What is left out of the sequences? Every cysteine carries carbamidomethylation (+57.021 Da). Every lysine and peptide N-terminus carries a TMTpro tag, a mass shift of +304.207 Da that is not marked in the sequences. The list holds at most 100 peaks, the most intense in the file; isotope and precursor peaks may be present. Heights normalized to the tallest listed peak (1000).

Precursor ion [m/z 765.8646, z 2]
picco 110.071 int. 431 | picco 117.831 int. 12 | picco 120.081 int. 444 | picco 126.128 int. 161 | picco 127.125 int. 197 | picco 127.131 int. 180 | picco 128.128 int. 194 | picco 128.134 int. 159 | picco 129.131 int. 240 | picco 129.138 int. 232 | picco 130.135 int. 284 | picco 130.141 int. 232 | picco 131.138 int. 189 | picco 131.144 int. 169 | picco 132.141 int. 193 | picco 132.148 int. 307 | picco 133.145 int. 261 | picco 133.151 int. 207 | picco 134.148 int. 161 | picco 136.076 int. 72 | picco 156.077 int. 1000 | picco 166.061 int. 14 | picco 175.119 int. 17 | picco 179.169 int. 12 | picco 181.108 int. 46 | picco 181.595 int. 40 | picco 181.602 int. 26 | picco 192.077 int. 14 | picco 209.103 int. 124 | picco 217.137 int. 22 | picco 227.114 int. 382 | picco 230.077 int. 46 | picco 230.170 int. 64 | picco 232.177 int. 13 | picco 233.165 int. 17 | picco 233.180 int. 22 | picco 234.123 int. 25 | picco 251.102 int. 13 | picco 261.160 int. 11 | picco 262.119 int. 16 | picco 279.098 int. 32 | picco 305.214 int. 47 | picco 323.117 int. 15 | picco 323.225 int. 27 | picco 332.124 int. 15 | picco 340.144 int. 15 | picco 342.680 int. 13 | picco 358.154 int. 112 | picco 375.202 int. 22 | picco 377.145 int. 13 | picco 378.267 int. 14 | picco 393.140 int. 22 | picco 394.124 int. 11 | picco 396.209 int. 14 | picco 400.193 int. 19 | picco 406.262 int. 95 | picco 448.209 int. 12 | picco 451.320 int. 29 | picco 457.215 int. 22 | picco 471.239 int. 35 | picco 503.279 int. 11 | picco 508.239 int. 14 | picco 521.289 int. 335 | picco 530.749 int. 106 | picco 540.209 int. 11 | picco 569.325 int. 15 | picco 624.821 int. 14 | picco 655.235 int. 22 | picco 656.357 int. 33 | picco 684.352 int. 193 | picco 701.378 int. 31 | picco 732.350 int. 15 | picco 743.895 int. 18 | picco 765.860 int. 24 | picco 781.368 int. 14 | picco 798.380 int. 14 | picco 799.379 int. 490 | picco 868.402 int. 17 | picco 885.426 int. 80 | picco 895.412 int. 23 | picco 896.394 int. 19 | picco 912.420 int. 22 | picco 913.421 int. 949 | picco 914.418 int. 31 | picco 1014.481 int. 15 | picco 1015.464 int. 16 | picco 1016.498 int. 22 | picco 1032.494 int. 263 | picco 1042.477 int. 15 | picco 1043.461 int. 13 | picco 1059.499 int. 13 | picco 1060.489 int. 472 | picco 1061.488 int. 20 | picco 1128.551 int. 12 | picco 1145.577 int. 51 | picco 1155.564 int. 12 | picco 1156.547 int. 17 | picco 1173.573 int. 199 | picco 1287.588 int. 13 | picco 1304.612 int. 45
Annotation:
110.07  H immonium
120.08  F immonium
126.13  reporter
127.13  reporter
127.13  reporter
128.13  reporter
128.13  reporter
129.13  reporter
129.14  reporter
130.14  reporter
130.14  reporter
131.14  reporter
131.14  reporter
132.14  reporter
132.15  reporter
133.15  reporter
133.15  reporter
134.15  reporter
136.08  Y immonium
156.08  y1
209.10  y2-H2O
227.11  y2
230.08  internal DN
233.17  internal FL-CO
234.12  internal NF-CO
251.10  internal DY-CO
261.16  internal FL
262.12  internal NF
279.10  internal DY
305.21  tag ion
340.14  y3-H2O
358.15  y3
375.20  internal NFL
377.15  internal DNF
378.27  a1
393.14  internal YDN
394.12  internal DYD
406.26  b1
471.24  y4
503.28  b2-H2O
521.29  b2
540.21  internal YDNF
656.36  a3
684.35  b3
732.35  y6
765.86  precursor++
781.37  b4-H2O
799.38  b4
885.43  a5
895.41  b5-H2O
896.39  b5-NH3
913.42  b5
914.42  b5 M+1
1032.49  a6
1042.48  b6-H2O
1043.46  b6-NH3
1060.49  b6
1061.49  b6 M+1
1145.58  a7
1155.56  b7-H2O
1156.55  b7-NH3
1173.57  b7
1287.59  b8-NH3
1304.61  b8
Possible identities:
1. TDYDNFLMAH, very strong, 99%
Molecular formula: C62[13C]7H100N14[15N]2O21S
Mass error: +0.1 ppm
Share of listed intensity explained: 92%
Bond coverage: 9 of 9
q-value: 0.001
Precursor neutral mass: 1529.715 Da
Termini: one end was not made by the enzyme
Stretches of unproven order: none

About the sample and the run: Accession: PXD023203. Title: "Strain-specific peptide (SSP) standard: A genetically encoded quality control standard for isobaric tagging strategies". Source species: Mus musculus. The sample: material: liver; mixed channels: liver from 8 mouse strains (129S1/SvImJ, A/J, C57BL/6J, CAST/EiJ, NOD/ShiLtJ, NZO/HlLtJ, PWK/PhJ, WSB/EiJ). Protease for the digest: trypsin. The measurements used Orbitrap Eclipse as the mass spectrometer and HCD for fragmentation.